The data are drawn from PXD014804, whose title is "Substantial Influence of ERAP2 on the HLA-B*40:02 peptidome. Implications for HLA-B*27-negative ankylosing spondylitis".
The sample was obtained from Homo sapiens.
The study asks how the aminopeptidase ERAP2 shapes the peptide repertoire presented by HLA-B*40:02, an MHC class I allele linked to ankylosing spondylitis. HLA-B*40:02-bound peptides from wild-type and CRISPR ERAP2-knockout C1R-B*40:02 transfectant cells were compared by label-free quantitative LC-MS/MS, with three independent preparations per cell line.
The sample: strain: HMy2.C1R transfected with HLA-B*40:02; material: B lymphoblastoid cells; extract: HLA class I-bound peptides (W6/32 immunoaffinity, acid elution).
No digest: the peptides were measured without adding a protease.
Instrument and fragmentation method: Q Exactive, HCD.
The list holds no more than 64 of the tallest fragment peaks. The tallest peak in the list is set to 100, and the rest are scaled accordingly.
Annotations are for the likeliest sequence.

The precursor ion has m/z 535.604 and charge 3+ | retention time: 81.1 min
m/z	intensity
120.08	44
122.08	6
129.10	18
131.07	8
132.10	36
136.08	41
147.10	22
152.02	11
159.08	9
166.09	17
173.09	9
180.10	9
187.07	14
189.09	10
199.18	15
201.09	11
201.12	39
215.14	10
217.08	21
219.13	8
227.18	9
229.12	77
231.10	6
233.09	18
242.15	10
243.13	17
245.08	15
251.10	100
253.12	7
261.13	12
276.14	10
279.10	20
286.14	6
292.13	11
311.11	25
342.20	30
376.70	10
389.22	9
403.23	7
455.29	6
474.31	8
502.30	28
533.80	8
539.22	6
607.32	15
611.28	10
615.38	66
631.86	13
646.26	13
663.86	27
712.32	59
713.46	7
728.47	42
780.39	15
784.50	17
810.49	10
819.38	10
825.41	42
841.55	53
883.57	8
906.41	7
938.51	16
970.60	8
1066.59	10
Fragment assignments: 611.28: y5 | 712.32: y6 | 825.41: y7 | 1066.59: y9 | 533.80: y9²⁺ | 607.32: y10²⁺ | 663.86: y11²⁺ | 279.10: b2 | 539.22: b4 | 780.39: b6 | 631.86: y11-CH4SO²⁺ | 251.10: a2 | 389.22: int. LM(+15.99)K | 136.08: immonium Y
Candidate: DYLM(+15.99)KILTERGYS
Match confidence: almost certain, 99%
Modified residues: oxidation on M4 | Calculated mass: 1603.7916 Da | Intensity explained: 30% | Neutral mass: 1603.790 Da
Probable second peptide in the scan: VELIIVREV, 2+, precursor 535.34. Ions: 229.12: b2 | 342.20: b3 | 403.23: y3 | 455.29: b4 | 502.30: y4 | 615.38: y5 | 728.47: y6 | 841.55: y7